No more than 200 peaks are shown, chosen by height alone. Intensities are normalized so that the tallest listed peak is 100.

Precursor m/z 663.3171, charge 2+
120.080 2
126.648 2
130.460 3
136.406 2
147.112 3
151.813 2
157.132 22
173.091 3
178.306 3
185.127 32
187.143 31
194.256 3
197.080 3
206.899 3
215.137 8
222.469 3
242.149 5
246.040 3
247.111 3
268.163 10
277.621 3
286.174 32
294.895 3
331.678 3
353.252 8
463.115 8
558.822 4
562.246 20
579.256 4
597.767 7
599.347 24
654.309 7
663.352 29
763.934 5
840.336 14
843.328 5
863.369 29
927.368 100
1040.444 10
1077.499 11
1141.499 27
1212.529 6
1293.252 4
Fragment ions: 147.112 y1; 157.132 a2; 173.091 internal AT; 185.127 b2; 187.143 internal TL-CO; 215.137 internal TL; 268.163 b3-H2O; 286.174 b3; 562.246 y10-H2O++; 579.256 y5; 597.767 y11-H2O++; 654.309 precursor-H2O++; 840.336 y7; 863.369 y8-CH4SO; 927.368 y8; 1040.444 y9; 1077.499 y10-CH4SO; 1141.499 y10; 1212.529 y11
Top candidate: IATLSNM[+15.9949]TESDK - 0.99
PTMs: oxidation on M7
Elemental formula: C53H92N14O23S
Calculated monoisotopic mass: 1324.6180 Da
Mass error: +1.2 ppm
Matched intensity: 74%
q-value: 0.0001
Precursor neutral mass: 1324.620 Da

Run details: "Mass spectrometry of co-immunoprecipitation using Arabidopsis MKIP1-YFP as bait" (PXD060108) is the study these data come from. Sample species: Arabidopsis thaliana. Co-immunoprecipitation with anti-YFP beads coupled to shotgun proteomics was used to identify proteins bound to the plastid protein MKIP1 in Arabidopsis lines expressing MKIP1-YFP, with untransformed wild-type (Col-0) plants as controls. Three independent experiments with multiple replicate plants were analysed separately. The sample: strain: Col-0; extract: anti-YFP co-immunoprecipitate. Proteins were proteolysed with trypsin. Spectrometer: Q Exactive. Processing: isotope clusters collapsed and converted to charge 1; other peaks left as measured.